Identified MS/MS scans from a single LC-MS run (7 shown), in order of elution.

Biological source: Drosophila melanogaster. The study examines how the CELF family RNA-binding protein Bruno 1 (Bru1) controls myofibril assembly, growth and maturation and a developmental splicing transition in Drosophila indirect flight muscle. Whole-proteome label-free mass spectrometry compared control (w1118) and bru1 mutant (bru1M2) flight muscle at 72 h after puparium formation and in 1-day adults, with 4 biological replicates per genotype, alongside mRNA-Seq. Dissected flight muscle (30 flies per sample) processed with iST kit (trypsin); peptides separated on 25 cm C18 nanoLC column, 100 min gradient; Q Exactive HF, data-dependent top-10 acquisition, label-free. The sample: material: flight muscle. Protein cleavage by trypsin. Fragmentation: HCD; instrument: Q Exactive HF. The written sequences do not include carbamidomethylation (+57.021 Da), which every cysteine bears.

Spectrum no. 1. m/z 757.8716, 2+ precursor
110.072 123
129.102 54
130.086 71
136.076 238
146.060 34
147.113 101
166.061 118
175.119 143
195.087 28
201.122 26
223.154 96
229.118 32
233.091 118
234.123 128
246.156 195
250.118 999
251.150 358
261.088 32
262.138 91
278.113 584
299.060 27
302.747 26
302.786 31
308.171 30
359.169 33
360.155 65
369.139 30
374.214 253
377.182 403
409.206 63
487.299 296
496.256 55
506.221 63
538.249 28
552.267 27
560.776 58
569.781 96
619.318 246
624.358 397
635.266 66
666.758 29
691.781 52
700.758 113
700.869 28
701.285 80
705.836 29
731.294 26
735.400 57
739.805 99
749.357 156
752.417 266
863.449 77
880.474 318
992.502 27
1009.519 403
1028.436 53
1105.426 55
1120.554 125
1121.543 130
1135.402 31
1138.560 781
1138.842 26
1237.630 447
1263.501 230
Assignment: NYVEEQQHLQAR
ID confidence: near certain, 99%
Theoretical neutral mass: 1513.7274 Da; Cleavages seen: 10 of 11; Protein: Ubiquinol-cytochrome c reductase complex assembly factor 5 (sloth1, Q9W3T5); Location: 62-73; Taxon: Drosophila melanogaster
Fragment ions:
110.072 123 imm H
129.102 54 ?
130.086 71 ?
136.076 238 imm Y
146.060 34 ?
147.113 101 ?
166.061 118 ?
175.119 143 y1
195.087 28 ?
201.122 26 int(VE-CO)
223.154 96 int(HL-CO)
229.118 32 int(VE)
233.091 118 ?
234.123 128 ?
246.156 195 y2
250.118 999 a2
251.150 358 int(HL)
261.088 32 b2-NH3
262.138 91 ?
278.113 584 b2
299.060 27 ?
302.747 26 ?
302.786 31 ?
308.171 30 ?
359.169 33 b3-H2O
360.155 65 b3-NH3
369.139 30 ?
374.214 253 y3
377.182 403 b3
409.206 63 ?
487.299 296 y4
496.256 55 y8-H2O 2+
506.221 63 b4
538.249 28 ?
552.267 27 ?
560.776 58 y9-H2O 2+
569.781 96 y9 2+
619.318 246 y10 2+
624.358 397 y5
635.266 66 b5
666.758 29 ?
691.781 52 ?
700.758 113 ?
700.869 28 ?
701.285 80 ?
705.836 29 ?
731.294 26 ?
735.400 57 ?
739.805 99 ?
749.357 156 prec-NH3 2+
752.417 266 y6
863.449 77 y7-NH3
880.474 318 y7
992.502 27 ?
1009.519 403 y8
1028.436 53 b8
1105.426 55 ?
1120.554 125 y9-H2O
1121.543 130 y9-NH3
1135.402 31 ?
1138.560 781 y9
1138.842 26 ?
1237.630 447 y10
1263.501 230 ?

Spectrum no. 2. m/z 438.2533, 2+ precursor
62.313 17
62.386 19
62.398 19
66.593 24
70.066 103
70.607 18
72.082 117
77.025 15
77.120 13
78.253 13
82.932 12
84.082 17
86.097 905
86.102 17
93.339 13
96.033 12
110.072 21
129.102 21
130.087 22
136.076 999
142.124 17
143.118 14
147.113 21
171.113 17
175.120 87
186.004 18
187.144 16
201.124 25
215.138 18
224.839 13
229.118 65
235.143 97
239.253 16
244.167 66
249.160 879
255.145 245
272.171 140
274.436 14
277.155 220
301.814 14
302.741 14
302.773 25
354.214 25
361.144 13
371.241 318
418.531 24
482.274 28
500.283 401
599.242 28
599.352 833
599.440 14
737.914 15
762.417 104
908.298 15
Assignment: LYVEVPR
ID confidence: near certain, 99%
Theoretical neutral mass: 874.4913 Da; Cleavages seen: 6 of 6; Protein: Titin (sls, Q9I7U4); Location: 558-564; Taxon: Drosophila melanogaster
Fragment ions:
62.313 17 ?
62.386 19 ?
62.398 19 ?
66.593 24 ?
70.066 103 imm P
70.607 18 ?
72.082 117 imm V
77.025 15 ?
77.120 13 ?
78.253 13 ?
82.932 12 ?
84.082 17 ?
86.097 905 imm L/I
86.102 17 ?
93.339 13 ?
96.033 12 ?
110.072 21 ?
129.102 21 ?
130.087 22 ?
136.076 999 imm Y
142.124 17 ?
143.118 14 ?
147.113 21 ?
171.113 17 ?
175.120 87 y1
186.004 18 ?
187.144 16 ?
201.124 25 int(VE-CO)
215.138 18 ?
224.839 13 ?
229.118 65 int(VE)
235.143 97 ?
239.253 16 ?
244.167 66 ?
249.160 879 a2
255.145 245 y2-NH3
272.171 140 y2
274.436 14 ?
277.155 220 b2
301.814 14 ?
302.741 14 ?
302.773 25 ?
354.214 25 y3-NH3
361.144 13 ?
371.241 318 y3
418.531 24 ?
482.274 28 y4-H2O
500.283 401 y4
599.242 28 ?
599.352 833 y5
599.440 14 ?
737.914 15 ?
762.417 104 y6
908.298 15 ?

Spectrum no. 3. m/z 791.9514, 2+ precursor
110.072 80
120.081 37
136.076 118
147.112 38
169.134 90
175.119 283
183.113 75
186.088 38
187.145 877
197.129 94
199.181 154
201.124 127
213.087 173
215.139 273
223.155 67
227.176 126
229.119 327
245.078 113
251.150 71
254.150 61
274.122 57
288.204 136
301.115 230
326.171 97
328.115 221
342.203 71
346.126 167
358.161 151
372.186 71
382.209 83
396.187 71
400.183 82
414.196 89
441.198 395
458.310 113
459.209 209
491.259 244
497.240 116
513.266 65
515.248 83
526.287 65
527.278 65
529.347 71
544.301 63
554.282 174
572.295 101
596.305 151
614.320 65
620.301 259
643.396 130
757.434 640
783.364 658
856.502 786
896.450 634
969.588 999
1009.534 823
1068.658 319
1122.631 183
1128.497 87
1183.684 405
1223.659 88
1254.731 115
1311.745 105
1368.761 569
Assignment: TLGGADVLVNNAGIIR
ID confidence: near certain, 99%
Theoretical neutral mass: 1581.8839 Da; Cleavages seen: 13 of 15; Protein: GH01837p (FOHSDR, Q9VDC0); Location: 81-96; Taxon: Drosophila melanogaster
Fragment ions:
110.072 80 ?
120.081 37 ?
136.076 118 ?
147.112 38 ?
169.134 90 ?
175.119 283 y1
183.113 75 ?
186.088 38 int(NA)
187.145 877 a2
197.129 94 b2-H2O
199.181 154 int(II-CO)
201.124 127 ?
213.087 173 ?
215.139 273 b2
223.155 67 ?
227.176 126 int(II)
229.119 327 ?
245.078 113 ?
251.150 71 ?
254.150 61 b3-H2O
274.122 57 ?
288.204 136 y2
301.115 230 int(GGAD)
326.171 97 ?
328.115 221 ?
342.203 71 ?
346.126 167 ?
358.161 151 ?
372.186 71 ?
382.209 83 b5-H2O
396.187 71 ?
400.183 82 ?
414.196 89 ?
441.198 395 ?
458.310 113 y4
459.209 209 ?
491.259 244 ?
497.240 116 b6-H2O
513.266 65 ?
515.248 83 b6
526.287 65 ?
527.278 65 ?
529.347 71 y5
544.301 63 ?
554.282 174 ?
572.295 101 ?
596.305 151 b7-H2O
614.320 65 b7
620.301 259 ?
643.396 130 y6
757.434 640 y7
783.364 658 ?
856.502 786 y8
896.450 634 ?
969.588 999 y9
1009.534 823 ?
1068.658 319 y10
1122.631 183 ?
1128.497 87 ?
1183.684 405 y11
1223.659 88 ?
1254.731 115 y12
1311.745 105 y13
1368.761 569 y14
Looks chimeric with: LDETIILYETSQR (2+), giving 229.12 b2, 358.16 b3, 459.21 b4, 491.26 y4, 572.30 b5, 620.30 y5, 783.36 y6, 896.45 y7, 1009.53 y8, 1223.66 y10

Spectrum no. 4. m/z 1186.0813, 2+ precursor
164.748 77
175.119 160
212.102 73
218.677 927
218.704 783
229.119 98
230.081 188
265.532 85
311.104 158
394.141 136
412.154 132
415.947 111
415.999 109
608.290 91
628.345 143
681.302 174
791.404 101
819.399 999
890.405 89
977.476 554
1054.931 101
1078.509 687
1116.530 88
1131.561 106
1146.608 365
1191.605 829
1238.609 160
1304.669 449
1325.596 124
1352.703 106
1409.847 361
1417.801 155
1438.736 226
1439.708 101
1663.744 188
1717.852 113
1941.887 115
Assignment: YM(+15.99)TLEANDLILTGTPNGADAFK
ID confidence: very likely, 90%
Theoretical neutral mass: 2370.1413 Da; Cleavages seen: 8 of 21
Fragment ions:
164.748 77 ?
175.119 160 ?
212.102 73 int(PN)
218.677 927 ?
218.704 783 ?
229.119 98 int(DL)
230.081 188 ?
265.532 85 ?
311.104 158 b2
394.141 136 b3-H2O
412.154 132 b3
415.947 111 ?
415.999 109 ?
608.290 91 ?
628.345 143 ?
681.302 174 ?
791.404 101 ?
819.399 999 y8
890.405 89 ?
977.476 554 y10
1054.931 101 ?
1078.509 687 y11
1116.530 88 ?
1131.561 106 ?
1146.608 365 ?
1191.605 829 y12
1238.609 160 ?
1304.669 449 y13
1325.596 124 ?
1352.703 106 ?
1409.847 361 ?
1417.801 155 ?
1438.736 226 ?
1439.708 101 ?
1663.744 188 ?
1717.852 113 y17
1941.887 115 ?

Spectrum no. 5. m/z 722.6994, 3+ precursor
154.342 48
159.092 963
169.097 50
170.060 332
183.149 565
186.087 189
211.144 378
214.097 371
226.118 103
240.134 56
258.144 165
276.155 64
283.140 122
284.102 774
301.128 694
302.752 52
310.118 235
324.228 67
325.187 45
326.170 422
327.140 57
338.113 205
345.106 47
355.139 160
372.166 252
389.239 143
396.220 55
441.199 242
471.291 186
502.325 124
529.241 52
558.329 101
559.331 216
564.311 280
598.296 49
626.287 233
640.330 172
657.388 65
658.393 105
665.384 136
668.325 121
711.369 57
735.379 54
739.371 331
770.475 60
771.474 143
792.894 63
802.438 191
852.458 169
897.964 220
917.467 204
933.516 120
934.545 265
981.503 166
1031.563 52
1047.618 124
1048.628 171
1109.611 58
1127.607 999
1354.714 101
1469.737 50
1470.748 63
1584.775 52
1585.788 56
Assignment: WNAPLDDGGLPIDHYIIEK
ID confidence: near certain, 99%
Theoretical neutral mass: 2165.0793 Da; Cleavages seen: 12 of 18; Protein: Bent, isoform F (bt, D1YSG0); Location: 4206-4224; Taxon: Drosophila melanogaster
Fragment ions:
154.342 48 ?
159.092 963 imm W
169.097 50 int(AP)
170.060 332 ?
183.149 565 int(PL-CO)
186.087 189 ?
211.144 378 int(PL)
214.097 371 ?
226.118 103 ?
240.134 56 ?
258.144 165 y2-H2O
276.155 64 y2
283.140 122 ?
284.102 774 b2-NH3
301.128 694 b2
302.752 52 ?
310.118 235 ?
324.228 67 int(LPI)
325.187 45 int(GGLP)
326.170 422 int(PLD)
327.140 57 ?
338.113 205 ?
345.106 47 int(DDGG)
355.139 160 b3-NH3
372.166 252 b3
389.239 143 y3
396.220 55 ?
441.199 242 int(PLDD)
471.291 186 ?
502.325 124 y4
529.241 52 int(IDHY)
558.329 101 ?
559.331 216 ?
564.311 280 y9 2+
598.296 49 ?
626.287 233 int(PIDHY)
640.330 172 ?
657.388 65 ?
658.393 105 ?
665.384 136 y5
668.325 121 ?
711.369 57 ?
735.379 54 y13 2+
739.371 331 int(PIDHYI)
770.475 60 ?
771.474 143 ?
792.894 63 y14 2+
802.438 191 y6
852.458 169 ?
897.964 220 y16 2+
917.467 204 y7
933.516 120 ?
934.545 265 ?
981.503 166 y18-H2O 2+
1031.563 52 ?
1047.618 124 ?
1048.628 171 ?
1109.611 58 y9-H2O
1127.607 999 y9
1354.714 101 y12
1469.737 50 y13
1470.748 63 y13 isotope
1584.775 52 y14
1585.788 56 y14 isotope
Looks chimeric with: ANPLLYLVSPQVK (2+), giving 186.09 b2, 283.14 b3, 396.22 b4, 471.29 y4, 657.39 y6, 770.48 y7

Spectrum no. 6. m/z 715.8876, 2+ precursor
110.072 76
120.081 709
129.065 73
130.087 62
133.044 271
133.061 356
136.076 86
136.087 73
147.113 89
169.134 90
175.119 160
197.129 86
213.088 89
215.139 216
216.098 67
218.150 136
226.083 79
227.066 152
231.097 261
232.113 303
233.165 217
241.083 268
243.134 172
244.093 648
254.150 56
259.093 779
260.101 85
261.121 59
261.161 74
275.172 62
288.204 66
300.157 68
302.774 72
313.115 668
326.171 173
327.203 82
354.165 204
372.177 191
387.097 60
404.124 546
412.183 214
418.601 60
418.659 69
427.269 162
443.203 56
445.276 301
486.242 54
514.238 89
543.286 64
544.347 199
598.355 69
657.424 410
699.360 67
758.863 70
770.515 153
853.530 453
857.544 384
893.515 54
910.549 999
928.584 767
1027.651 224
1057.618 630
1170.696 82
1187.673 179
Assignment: DQCVASILVNIAK
ID confidence: near certain, 99%
Theoretical neutral mass: 1429.7599 Da; Cleavages seen: 10 of 12; Protein: AT19154p (Scox, Q9VMX4); Location: 228-240; Taxon: Drosophila melanogaster
Fragment ions:
110.072 76 ?
120.081 709 ?
129.065 73 ?
130.087 62 y1-NH3
133.044 271 imm C(cam)
133.061 356 ?
136.076 86 ?
136.087 73 ?
147.113 89 y1
169.134 90 ?
175.119 160 ?
197.129 86 ?
213.088 89 ?
215.139 216 ?
216.098 67 a2
218.150 136 y2
226.083 79 b2-H2O
227.066 152 b2-NH3
231.097 261 ?
232.113 303 ?
233.165 217 ?
241.083 268 ?
243.134 172 ?
244.093 648 b2
254.150 56 ?
259.093 779 ?
260.101 85 ?
261.121 59 ?
261.161 74 ?
275.172 62 ?
288.204 66 ?
300.157 68 ?
302.774 72 ?
313.115 668 ?
326.171 173 ?
327.203 82 int(LVN)
354.165 204 ?
372.177 191 ?
387.097 60 b3-NH3
404.124 546 b3
412.183 214 ?
418.601 60 ?
418.659 69 ?
427.269 162 y4-H2O
443.203 56 ?
445.276 301 y4
486.242 54 ?
514.238 89 ?
543.286 64 ?
544.347 199 y5
598.355 69 ?
657.424 410 y6
699.360 67 ?
758.863 70 ?
770.515 153 y7
853.530 453 ?
857.544 384 y8
893.515 54 ?
910.549 999 ?
928.584 767 y9
1027.651 224 y10
1057.618 630 ?
1170.696 82 ?
1187.673 179 y11
Looks chimeric with: EEIFGPVQQLIR (2+), giving 175.12 y1, 259.09 b2, 288.20 y2, 372.18 b3, 853.53 y7, 910.55 y8, 1057.62 y9, 1170.70 y10

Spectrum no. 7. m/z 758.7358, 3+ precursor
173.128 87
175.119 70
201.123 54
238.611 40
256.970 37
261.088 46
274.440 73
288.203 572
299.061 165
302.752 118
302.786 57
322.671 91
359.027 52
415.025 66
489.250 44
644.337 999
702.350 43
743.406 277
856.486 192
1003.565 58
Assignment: SIMEQLLLDPMFIVPGSDIR
ID confidence: very likely, 90%
Theoretical neutral mass: 2273.1800 Da; Cleavages seen: 8 of 19; Protein: Caseinolytic protease chaperone subunit, isoform C (ClpX, A0A0B4LID7); Location: 601-620; Taxon: Drosophila melanogaster
Fragment ions:
173.128 87 a2
175.119 70 y1
201.123 54 b2
238.611 40 ?
256.970 37 ?
261.088 46 int(ME)
274.440 73 ?
288.203 572 y2
299.061 165 ?
302.752 118 ?
302.786 57 ?
322.671 91 y6 2+
359.027 52 ?
415.025 66 ?
489.250 44 ?
644.337 999 y6
702.350 43 b6
743.406 277 y7
856.486 192 y8
1003.565 58 y9